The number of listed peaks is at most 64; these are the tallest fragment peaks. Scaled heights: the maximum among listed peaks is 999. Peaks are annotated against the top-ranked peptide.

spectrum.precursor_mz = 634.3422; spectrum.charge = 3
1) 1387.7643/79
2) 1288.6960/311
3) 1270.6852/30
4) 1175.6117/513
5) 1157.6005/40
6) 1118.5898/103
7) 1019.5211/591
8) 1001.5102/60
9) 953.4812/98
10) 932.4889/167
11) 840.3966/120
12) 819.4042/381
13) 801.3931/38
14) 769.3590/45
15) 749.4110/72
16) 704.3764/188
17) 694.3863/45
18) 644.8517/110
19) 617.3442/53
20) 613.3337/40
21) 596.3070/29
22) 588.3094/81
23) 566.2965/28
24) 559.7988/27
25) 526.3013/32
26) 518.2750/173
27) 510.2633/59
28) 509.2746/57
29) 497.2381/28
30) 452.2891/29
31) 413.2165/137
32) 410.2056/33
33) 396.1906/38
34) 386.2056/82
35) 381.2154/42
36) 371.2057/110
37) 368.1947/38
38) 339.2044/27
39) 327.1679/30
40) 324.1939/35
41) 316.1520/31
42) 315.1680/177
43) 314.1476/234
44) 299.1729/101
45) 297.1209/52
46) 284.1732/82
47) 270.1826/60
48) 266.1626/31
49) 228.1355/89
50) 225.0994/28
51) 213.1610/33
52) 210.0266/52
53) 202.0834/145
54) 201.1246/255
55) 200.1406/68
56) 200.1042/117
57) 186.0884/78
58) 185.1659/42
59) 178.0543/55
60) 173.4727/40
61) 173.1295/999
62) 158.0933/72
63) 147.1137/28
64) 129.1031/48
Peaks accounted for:
ion	m/z
y1 +K	147.1137
y2 +H	284.1732
y3 +S	371.2057
y4 +F	518.2750
y5 +V	617.3442
y6 +S	704.3764
y7 +D	819.4042
y7²⁺	410.2056
y8 +I	932.4889
y9 +S	1019.5211
y9²⁺	510.2633
y10 +V	1118.5898
y10²⁺	559.7988
y11 +G	1175.6117
y11²⁺	588.3094
y12 +L	1288.6960
y12²⁺	644.8517
y13 +V	1387.7643
y13²⁺	694.3863
b2 +SL	201.1246
b3 +N	315.1680
b4 +A	386.2056
b6 +QV	613.3337
y1-H2O	129.1031
y2-H2O	266.1626
y7-H2O	801.3931
y9-H2O	1001.5102
y11-H2O	1157.6005
y12-H2O	1270.6852
y14-H2O²⁺	749.4110
b4-H2O	368.1947
b5-NH3	497.2381
b6-NH3	596.3070
a2	173.1295
internal NA-CO	158.0933
internal VL-CO	185.1659
internal NA	186.0884
internal AQ	200.1042
internal LN-CO	200.1406
internal VL	213.1610
internal SH	225.0994
internal LN	228.1355
internal VLG	270.1826
internal LNA	299.1729
internal NAQ	314.1476
internal SID	316.1520
internal NAQV	413.2165
Possible sequences:
1. SLNAQVLGVSIDSVFSHK (99%)
Calculated mass: 1900.0054 Da | Intensity explained: 87% | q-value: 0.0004 | Protein: Alkyl hydroperoxide reductase C (KsCSTR_48660, A0A6G7GY51) | Protein's organism: Kuenenia stuttgartiensis | Order not shown by the fragments: S1-L2

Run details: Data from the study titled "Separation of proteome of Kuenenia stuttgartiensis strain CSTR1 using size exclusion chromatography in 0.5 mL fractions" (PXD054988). Sample organism: Candidatus Kuenenia stuttgartensis. Experimental condition: run type: fraction series; strain: CSTR1; material: cell extract; extract: size exclusion fraction F18 (0.5 mL); fraction: F18. Proteins were digested with trypsin. The mass spectrometer used was Orbitrap Fusion, with HCD as the fragmentation method.